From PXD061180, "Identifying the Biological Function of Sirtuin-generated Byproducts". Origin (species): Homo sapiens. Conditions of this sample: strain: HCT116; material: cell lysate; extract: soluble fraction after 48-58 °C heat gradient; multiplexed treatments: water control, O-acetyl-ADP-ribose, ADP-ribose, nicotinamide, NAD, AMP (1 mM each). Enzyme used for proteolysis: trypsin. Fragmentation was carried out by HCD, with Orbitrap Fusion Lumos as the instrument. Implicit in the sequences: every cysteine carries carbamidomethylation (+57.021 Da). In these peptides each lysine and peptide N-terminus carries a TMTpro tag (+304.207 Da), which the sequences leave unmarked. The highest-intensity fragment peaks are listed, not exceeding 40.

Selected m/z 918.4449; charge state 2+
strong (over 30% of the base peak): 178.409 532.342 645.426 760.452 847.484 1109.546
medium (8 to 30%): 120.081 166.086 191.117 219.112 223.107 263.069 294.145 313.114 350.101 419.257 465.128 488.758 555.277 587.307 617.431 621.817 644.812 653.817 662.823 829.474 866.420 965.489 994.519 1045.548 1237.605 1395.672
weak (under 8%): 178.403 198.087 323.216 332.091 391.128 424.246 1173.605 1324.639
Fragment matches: 166.086 y1, 223.107 y2, 294.145 y3, 419.257 b1, 532.342 b2, 645.426 b3, 760.452 b4, 847.484 b5, 994.519 b6, 1109.546 b7, 1237.605 b8, 1324.639 b9, 1395.672 b10, 829.474 b5-H2O, 1045.548 b7-CH4SO, 1173.605 b8-CH4SO, 617.431 a3, 191.117 AF-CO internal, 219.112 AF internal, 263.069 M(+15.99)D internal, 332.091 DSM(+15.99)-H2O internal, 350.101 DSM(+15.99) internal, 391.128 M(+15.99)DQ internal, 465.128 DSM(+15.99)D internal, 120.081 imm. F
Match: NLIDSM(+15.99)DQSAFAGF
Certainty: 99%
Molecular formula: C74[13C]7H123N17[15N]2O27S | Calculated monoisotopic mass: 1834.8732 Da | Precursor mass error: +1.1 ppm | Cleavages seen: 13 of 13 | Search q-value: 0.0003 | Source protein: Protein kinase C delta type (PRKCD, Q05655) | Organism: Homo sapiens | Observed mass: 1834.875 Da | Specificity: one end was not made by the enzyme | Order not fixed by the main ion series: none